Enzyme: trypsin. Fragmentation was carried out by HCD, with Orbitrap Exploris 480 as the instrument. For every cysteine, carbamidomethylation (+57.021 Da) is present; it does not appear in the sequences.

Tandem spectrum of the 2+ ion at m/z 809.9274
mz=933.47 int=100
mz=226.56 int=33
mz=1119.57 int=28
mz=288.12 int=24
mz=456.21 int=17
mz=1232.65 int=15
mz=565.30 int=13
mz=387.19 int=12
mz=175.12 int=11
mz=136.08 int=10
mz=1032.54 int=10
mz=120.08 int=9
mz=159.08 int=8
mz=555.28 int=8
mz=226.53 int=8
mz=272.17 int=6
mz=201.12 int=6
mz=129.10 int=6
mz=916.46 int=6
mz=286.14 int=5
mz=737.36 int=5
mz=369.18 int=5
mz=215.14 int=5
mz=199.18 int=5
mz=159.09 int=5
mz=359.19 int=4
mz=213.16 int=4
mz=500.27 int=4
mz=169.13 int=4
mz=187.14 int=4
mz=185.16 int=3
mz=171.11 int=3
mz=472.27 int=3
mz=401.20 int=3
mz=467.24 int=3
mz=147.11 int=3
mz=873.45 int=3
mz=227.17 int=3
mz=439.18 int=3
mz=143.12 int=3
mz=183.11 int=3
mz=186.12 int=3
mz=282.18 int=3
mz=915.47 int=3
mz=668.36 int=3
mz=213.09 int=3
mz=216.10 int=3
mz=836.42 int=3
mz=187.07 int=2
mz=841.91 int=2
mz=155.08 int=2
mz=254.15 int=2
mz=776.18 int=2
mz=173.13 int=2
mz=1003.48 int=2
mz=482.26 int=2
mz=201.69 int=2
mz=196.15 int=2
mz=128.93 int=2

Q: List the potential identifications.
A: TGEVLSVPVGDGYLGR - high

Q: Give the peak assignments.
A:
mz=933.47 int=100 y9+
mz=226.56 int=33 unknown
mz=1119.57 int=28 y11+
mz=288.12 int=24 b3+
mz=456.21 int=17 unknown
mz=1232.65 int=15 y12+
mz=565.30 int=13 y5+
mz=387.19 int=12 b4+
mz=175.12 int=11 y1+
mz=136.08 int=10 Imm-Y
mz=1032.54 int=10 y10+
mz=120.08 int=9 unknown
mz=159.08 int=8 b2+
mz=555.28 int=8 unknown
mz=226.53 int=8 unknown
mz=272.17 int=6 unknown
mz=201.12 int=6 LS internal
mz=129.10 int=6 unknown
mz=916.46 int=6 y9-NH3+
mz=286.14 int=5 GEV internal
mz=737.36 int=5 y7+
mz=369.18 int=5 b4-H2O+
mz=215.14 int=5 unknown
mz=199.18 int=5 unknown
mz=159.09 int=5 unknown
mz=359.19 int=4 a4+
mz=213.16 int=4 VL internal
mz=500.27 int=4 b5+
mz=169.13 int=4 unknown
mz=187.14 int=4 unknown
mz=185.16 int=3 VL-CO internal
mz=171.11 int=3 LG internal
mz=472.27 int=3 a5+
mz=401.20 int=3 unknown
mz=467.24 int=3 y9++
mz=147.11 int=3 unknown
mz=873.45 int=3 unknown
mz=227.17 int=3 unknown
mz=439.18 int=3 unknown
mz=143.12 int=3 LG-CO internal
mz=183.11 int=3 LS-H2O internal
mz=186.12 int=3 unknown
mz=282.18 int=3 unknown
mz=915.47 int=3 y9-H2O+
mz=668.36 int=3 b7-H2O+
mz=213.09 int=3 unknown
mz=216.10 int=3 unknown
mz=836.42 int=3 y8+
mz=187.07 int=2 GE internal
mz=841.91 int=2 unknown
mz=155.08 int=2 unknown
mz=254.15 int=2 unknown
mz=776.18 int=2 unknown
mz=173.13 int=2 LS-CO internal
mz=1003.48 int=2 unknown
mz=482.26 int=2 b5-H2O+
mz=201.69 int=2 unknown
mz=196.15 int=2 unknown
mz=128.93 int=2 unknown

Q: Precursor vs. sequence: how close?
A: The calculated m/z is 809.9254, so the error is +2.5 ppm.

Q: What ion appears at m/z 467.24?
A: What appears at m/z 467.24 is y9++, namely the last 9 residues (PVGDGYLGR), charge 2+.

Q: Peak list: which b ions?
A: b2, b3, b4 and b5.

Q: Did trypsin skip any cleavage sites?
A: The peptide contains none.